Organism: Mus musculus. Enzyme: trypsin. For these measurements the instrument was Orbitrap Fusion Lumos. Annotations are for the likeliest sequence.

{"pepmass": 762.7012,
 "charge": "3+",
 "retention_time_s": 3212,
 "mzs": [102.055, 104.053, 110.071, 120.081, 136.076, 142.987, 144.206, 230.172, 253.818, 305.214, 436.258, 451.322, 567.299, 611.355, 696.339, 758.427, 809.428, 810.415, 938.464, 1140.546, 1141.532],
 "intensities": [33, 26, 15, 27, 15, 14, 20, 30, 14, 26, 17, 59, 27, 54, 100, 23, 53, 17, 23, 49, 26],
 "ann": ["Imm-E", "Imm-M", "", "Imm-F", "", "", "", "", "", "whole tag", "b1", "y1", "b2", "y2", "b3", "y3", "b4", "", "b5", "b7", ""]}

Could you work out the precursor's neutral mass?
By the relation M = (m/z − 1.00728) × 3, M is 2285.082 Da.

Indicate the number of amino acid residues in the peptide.
Number of residues: 13.

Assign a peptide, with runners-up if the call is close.
(+304.21)-MMELESDMEQFC(+57.02)K(+304.21)
Chance of being right: 0.99
Alternatives: n/a

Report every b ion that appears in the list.
b1, b2, b3, b4, b5 and b7.

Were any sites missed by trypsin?
No missed sites.

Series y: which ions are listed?
y1, y2 and y3.

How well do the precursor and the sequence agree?
The theoretical m/z is 762.6972, which gives an error of +5.3 ppm.